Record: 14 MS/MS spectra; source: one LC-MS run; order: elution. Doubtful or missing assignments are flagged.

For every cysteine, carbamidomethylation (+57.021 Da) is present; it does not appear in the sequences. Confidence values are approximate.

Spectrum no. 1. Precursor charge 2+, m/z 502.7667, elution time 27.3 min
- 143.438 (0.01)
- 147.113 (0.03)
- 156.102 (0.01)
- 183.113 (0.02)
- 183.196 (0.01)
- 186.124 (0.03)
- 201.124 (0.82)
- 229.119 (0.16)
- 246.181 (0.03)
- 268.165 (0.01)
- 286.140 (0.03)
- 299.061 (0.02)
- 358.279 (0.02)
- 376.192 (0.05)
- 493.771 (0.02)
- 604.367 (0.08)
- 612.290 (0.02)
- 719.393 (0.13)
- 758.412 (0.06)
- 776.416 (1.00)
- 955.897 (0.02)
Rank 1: IDESIVSNK
Confidence: high
Fragment matches: 147.11 [y1], 201.12 [a2], 229.12 [b2], 493.77 [p-H2O++], 758.41 [y7-H2O], 776.42 [y7]

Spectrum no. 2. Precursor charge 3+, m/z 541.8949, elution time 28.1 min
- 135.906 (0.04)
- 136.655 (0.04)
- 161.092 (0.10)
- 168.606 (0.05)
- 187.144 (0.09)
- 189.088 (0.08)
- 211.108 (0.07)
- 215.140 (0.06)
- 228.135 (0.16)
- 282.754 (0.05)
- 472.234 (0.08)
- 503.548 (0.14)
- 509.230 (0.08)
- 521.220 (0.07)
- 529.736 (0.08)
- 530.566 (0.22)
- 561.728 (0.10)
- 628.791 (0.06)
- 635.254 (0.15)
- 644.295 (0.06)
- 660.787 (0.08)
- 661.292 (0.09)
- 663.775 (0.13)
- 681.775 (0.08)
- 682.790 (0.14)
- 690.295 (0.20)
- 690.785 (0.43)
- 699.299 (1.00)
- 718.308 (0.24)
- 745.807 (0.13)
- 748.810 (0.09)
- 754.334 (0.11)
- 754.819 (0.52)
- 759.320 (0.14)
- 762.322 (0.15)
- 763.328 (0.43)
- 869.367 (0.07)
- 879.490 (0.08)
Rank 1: TSDFDDALDAM[Oxidation]HNR
Confidence: high
Fragment matches: 161.09 [a2], 189.09 [b2], 521.22 [y9-NH3++], 529.74 [y9++], 628.79 [y11-CH4SO++], 644.30 [y5], 660.79 [y11++], 661.29 [y11++ isotope], 718.31 [y12++], 759.32 [y6]

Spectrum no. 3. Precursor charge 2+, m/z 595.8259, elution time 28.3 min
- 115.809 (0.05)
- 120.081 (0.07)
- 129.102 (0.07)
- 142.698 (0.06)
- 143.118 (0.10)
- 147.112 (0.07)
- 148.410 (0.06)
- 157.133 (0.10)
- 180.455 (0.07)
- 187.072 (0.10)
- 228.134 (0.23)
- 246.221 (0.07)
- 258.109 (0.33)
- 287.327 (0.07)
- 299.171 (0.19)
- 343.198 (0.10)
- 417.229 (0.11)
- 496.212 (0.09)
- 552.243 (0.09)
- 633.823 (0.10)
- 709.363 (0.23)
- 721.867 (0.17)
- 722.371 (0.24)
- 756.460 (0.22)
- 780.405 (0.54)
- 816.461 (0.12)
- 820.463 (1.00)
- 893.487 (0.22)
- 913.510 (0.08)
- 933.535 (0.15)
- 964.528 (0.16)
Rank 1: ADAIGM[Oxidation]SGLLVK
Confidence: high
Fragment matches: 129.10 [y1-H2O], 147.11 [y1], 187.07 [b2], 258.11 [b3], 756.46 [y8-CH4SO], 820.46 [y8], 933.54 [y9]
Likely interfering peptide: LNAIAGSYGIGR (2+, m/z 596.33): 228.13 [b2], 299.17 [b3], 709.36 [y7], 780.41 [y8], 893.49 [y9], 964.53 [y10]

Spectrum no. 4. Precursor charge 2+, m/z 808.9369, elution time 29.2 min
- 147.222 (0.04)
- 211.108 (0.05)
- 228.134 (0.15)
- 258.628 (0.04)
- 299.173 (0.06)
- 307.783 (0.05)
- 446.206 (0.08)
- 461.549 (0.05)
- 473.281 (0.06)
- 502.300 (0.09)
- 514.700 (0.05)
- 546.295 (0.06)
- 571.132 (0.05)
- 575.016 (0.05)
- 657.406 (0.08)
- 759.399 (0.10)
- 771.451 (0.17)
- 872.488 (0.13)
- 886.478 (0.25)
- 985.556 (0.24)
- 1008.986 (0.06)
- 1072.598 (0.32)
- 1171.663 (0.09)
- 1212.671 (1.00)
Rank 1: LGQM[Oxidation]VSLLEQGQAVK
Confidence: very high
Fragment matches: 299.17 [b3], 446.21 [b4], 502.30 [y5], 759.40 [y7], 872.49 [y8], 985.56 [y9], 1072.60 [y10], 1171.66 [y11]

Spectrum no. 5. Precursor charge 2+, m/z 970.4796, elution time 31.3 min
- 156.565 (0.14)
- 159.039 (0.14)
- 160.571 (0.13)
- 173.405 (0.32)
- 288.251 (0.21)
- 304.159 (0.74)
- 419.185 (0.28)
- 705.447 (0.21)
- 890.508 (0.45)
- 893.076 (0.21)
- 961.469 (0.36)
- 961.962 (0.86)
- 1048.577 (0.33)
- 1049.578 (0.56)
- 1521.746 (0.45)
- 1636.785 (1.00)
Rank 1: RGYNIYSLAVAPTDDER
Confidence: low
Fragment matches: 304.16 [y2], 419.19 [y3], 961.47 [p-H2O++], 961.96 [p-NH3++], 1521.75 [b14], 1636.79 [b15]

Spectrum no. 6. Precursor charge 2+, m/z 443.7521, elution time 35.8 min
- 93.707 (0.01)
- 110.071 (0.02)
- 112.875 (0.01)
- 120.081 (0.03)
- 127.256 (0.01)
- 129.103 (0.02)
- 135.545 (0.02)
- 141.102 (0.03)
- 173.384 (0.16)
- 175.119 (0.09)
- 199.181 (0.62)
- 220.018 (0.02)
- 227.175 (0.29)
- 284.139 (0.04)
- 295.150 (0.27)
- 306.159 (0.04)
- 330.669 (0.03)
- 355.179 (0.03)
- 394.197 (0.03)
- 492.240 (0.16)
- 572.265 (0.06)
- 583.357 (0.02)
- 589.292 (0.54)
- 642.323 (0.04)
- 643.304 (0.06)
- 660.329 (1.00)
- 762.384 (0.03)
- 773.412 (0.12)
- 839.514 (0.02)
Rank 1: LIAPWMR
Confidence: very high
Fragment matches: 175.12 [y1], 199.18 [a2], 227.18 [b2], 284.14 [int. PW], 295.15 [y4++], 306.16 [y2], 330.67 [y5++], 355.18 [int. APW], 492.24 [y3], 572.27 [y4-NH3], 589.29 [y4], 643.30 [y5-NH3], 660.33 [y5], 773.41 [y6]

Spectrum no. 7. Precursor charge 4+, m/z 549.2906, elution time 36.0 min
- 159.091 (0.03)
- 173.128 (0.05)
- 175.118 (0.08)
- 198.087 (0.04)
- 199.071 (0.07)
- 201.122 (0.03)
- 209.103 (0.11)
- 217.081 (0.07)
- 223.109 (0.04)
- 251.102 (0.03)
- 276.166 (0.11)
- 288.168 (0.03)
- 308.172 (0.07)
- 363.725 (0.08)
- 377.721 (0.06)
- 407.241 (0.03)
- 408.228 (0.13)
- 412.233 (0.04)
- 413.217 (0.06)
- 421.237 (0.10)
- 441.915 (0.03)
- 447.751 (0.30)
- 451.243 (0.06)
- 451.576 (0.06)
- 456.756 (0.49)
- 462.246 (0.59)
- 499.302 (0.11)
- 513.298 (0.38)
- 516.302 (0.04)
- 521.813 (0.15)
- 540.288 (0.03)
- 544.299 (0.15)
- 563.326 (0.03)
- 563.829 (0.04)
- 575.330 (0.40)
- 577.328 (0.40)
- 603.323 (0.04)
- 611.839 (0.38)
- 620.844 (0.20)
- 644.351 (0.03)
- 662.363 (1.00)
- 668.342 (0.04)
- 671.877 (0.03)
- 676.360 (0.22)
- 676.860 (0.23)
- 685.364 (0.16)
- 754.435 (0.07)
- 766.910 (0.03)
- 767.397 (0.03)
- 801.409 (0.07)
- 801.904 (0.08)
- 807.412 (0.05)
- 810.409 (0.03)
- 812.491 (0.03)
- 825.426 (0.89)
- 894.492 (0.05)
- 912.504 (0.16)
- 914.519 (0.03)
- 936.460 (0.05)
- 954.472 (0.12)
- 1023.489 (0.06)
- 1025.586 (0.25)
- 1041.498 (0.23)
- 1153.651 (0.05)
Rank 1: AHVVHPISALQSEYSLWTR
Confidence: very high
Fragment matches: 159.09 [Imm-W], 173.13 [int. IS-CO], 175.12 [y1], 199.07 [int. SE-H2O], 201.12 [int. IS], 209.10 [b2], 217.08 [int. SE], 223.11 [int. YS-CO], 251.10 [int. YS], 276.17 [y2], 288.17 [y4++], 308.17 [b3], 377.72 [b7++], 407.24 [b4], 412.23 [b8-H2O++], 413.22 [y6++], 421.24 [b8++], 447.75 [b9-H2O++], 456.76 [b9++], 462.25 [y3], 513.30 [b10++], 516.30 [a5], 544.30 [b5], 575.33 [y4], 577.33 [b11++], 611.84 [b12-H2O++], 620.84 [b12++], 644.35 [y5-H2O], 662.36 [y5], 668.34 [y11-H2O++], 676.36 [b13-H2O++], 676.86 [b13-H2O++ isotope], 685.36 [b13++], 754.44 [b7], 801.41 [b15-H2O++], 801.90 [b15-NH3++], 807.41 [y6-H2O], 810.41 [b15++], 825.43 [y6], 894.49 [b9-H2O], 912.50 [b9], 936.46 [y7-H2O], 954.47 [y7], 1023.49 [y8-H2O], 1025.59 [b10], 1041.50 [y8], 1153.65 [b11]

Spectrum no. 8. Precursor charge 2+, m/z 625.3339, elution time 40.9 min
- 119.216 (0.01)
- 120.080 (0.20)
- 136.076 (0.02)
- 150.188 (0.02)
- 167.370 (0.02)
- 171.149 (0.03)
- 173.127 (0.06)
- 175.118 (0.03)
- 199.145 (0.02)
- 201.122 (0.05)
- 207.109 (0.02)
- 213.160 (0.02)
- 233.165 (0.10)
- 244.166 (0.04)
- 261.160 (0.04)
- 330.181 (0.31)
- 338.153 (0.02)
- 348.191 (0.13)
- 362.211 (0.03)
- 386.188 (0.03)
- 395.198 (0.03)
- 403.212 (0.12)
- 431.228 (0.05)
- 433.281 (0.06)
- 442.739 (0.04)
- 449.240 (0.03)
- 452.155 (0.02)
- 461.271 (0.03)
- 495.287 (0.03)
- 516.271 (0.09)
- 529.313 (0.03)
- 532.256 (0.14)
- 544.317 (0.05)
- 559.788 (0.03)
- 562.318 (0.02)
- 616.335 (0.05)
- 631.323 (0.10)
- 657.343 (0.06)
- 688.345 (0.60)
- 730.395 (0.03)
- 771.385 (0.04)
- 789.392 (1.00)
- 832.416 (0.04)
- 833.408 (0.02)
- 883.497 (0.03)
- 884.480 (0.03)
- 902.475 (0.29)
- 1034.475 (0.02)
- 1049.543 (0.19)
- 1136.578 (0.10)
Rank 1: LSFLTGVEPMR
Confidence: very high
Fragment matches: 120.08 [Imm-F], 173.13 [a2], 175.12 [y1], 201.12 [b2], 233.17 [int. FL-CO], 261.16 [int. FL], 330.18 [b3-H2O], 348.19 [b3], 386.19 [y3-NH3], 395.20 [y7++], 403.21 [y3], 433.28 [a4], 442.74 [y8-H2O++], 449.24 [int. SFLT], 461.27 [b4], 516.27 [y9-H2O++], 532.26 [y4], 544.32 [b5-H2O], 559.79 [y10-H2O++], 562.32 [b5], 616.34 [p-H2O++], 631.32 [y5], 688.35 [y6], 771.39 [y7-H2O], 789.39 [y7], 902.48 [y8], 1049.54 [y9], 1136.58 [y10]

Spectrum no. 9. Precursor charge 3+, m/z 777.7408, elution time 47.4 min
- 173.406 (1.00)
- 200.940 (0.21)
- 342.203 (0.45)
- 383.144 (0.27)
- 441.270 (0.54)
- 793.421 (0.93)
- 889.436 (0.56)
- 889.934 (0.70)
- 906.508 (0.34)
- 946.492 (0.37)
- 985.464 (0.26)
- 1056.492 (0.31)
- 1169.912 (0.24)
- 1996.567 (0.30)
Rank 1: DLLVIPSVSGEEDAIADYVVAR
Confidence: low
Fragment matches: 342.20 [b3], 441.27 [b4], 793.42 [y7], 889.44 [y17++], 889.93 [y17++ isotope], 906.51 [y8]

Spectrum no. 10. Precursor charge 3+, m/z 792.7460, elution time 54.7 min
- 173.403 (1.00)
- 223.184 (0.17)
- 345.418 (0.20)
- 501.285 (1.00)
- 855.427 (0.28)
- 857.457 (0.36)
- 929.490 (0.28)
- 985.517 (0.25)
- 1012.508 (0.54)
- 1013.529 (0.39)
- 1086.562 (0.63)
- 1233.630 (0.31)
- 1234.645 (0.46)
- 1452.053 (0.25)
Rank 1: QPSFLEGLASLFTQDQLPAWK
Confidence: high
Fragment matches: 501.29 [y4], 855.43 [b8-NH3], 857.46 [y7], 985.52 [y8], 1012.51 [b10-H2O], 1086.56 [y9], 1233.63 [y10]

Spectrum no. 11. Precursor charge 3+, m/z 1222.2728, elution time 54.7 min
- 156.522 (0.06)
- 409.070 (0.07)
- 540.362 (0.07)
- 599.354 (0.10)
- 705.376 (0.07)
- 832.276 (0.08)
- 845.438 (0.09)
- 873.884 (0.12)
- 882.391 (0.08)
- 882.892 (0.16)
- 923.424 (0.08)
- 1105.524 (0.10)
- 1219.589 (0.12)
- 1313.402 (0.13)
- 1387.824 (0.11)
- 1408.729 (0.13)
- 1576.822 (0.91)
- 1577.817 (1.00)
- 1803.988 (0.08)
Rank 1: HAVYSAMMTLLDEGDEVLIPAPYWVTYPEVVR
Confidence: low
Fragment matches: 599.35 [y5], 882.39 [b16++], 882.89 [b16++ isotope], 1105.52 [b10], 1408.73 [y11], 1576.82 [y13], 1577.82 [y13 isotope]

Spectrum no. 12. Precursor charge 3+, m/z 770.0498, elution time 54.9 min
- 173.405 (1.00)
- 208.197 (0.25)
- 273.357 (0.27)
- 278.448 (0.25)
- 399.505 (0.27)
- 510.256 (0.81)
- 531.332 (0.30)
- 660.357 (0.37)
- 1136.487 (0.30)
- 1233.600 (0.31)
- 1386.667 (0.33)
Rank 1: [Gln->pyro-Glu]-QLLGDYVFGVDEDTLESVVAR
Confidence: low
Fragment matches: 510.26 [b5], 531.33 [y5], 660.36 [y6], 1233.60 [y11]

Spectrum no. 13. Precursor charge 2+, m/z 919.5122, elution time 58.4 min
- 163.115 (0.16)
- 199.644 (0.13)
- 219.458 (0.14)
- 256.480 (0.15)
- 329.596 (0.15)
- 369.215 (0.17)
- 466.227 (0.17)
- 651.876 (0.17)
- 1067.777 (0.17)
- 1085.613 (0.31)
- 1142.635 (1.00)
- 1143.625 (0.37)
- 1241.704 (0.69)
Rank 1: DLPSAIVGGLEVAAWLAR
Confidence: low
Fragment matches: 369.22 [int. LPSA], 466.23 [b5-H2O], 1085.61 [y10], 1142.64 [y11], 1241.70 [y12]

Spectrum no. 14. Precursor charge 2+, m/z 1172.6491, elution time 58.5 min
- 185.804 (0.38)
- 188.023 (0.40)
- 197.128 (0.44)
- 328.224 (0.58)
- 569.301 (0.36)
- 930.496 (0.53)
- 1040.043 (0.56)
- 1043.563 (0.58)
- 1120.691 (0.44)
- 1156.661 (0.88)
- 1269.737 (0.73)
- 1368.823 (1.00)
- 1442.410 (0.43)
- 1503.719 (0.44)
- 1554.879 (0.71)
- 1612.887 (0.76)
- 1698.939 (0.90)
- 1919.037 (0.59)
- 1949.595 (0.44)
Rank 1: LIGAAGYSGWVILLDEVELIGR
Confidence: high
Fragment matches: 930.50 [y8], 1043.56 [y9], 1156.66 [y10], 1269.74 [y11], 1368.82 [y12], 1554.88 [y13], 1698.94 [y15], 1919.04 [y17]

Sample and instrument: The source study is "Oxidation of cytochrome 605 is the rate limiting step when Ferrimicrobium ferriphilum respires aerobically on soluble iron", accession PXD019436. The sample was sourced from Ferrimicrobium acidiphilum DSM 19497. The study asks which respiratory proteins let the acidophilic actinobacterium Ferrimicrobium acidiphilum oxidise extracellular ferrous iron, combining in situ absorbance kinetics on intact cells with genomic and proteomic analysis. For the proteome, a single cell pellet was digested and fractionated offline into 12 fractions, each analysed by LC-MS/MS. Recorded for this sample: strain: DSM 19497; material: cells. Digested with trypsin. The instrument was Orbitrap Fusion, and the fragmentation method was HCD.